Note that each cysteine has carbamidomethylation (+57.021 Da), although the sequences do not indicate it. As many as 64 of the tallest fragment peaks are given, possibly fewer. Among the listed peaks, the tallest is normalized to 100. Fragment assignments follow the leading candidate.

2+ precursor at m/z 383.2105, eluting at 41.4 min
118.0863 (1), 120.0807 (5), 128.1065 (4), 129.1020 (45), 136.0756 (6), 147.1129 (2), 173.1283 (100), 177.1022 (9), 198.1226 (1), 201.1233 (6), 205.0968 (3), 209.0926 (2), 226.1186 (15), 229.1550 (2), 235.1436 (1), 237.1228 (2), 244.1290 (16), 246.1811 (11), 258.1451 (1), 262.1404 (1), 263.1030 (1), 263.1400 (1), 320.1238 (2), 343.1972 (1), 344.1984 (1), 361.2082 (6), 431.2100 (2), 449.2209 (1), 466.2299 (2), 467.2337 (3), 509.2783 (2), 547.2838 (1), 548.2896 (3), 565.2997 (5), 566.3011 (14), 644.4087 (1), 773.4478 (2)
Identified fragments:
y_1 118.0863
immonium F 120.0807
a_2 173.1283
internal-GF-CO 177.1022
b_2 201.1233
internal-GF 205.0968
y_2-NH3 229.1550
internal-DK 244.1290
y_2 246.1811
b_3 258.1451
internal-FD 263.1030
internal-GFD 320.1238
y_3-H2O 343.1972
y_3 361.2082
y_5-H2O 547.2838
y_5 565.2997
Peptide call: SLGFDKV
Certainty: 95%
Formula: C35H56N8O11; Calculated monoisotopic mass: 764.4069 Da; Explained intensity: 61%; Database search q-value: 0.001; Specificity: one end was not made by the enzyme; Residues whose order the peaks leave open: S1-L2

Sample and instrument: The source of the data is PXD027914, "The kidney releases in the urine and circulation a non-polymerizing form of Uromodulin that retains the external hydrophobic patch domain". Sample species: Homo sapiens. The sample: material: urine; method: Orbitrap Exploris 480, FAIMS 3 compensation voltages, 180 min gradient. Digestion was done with trypsin. Precursor fragmentation: HCD.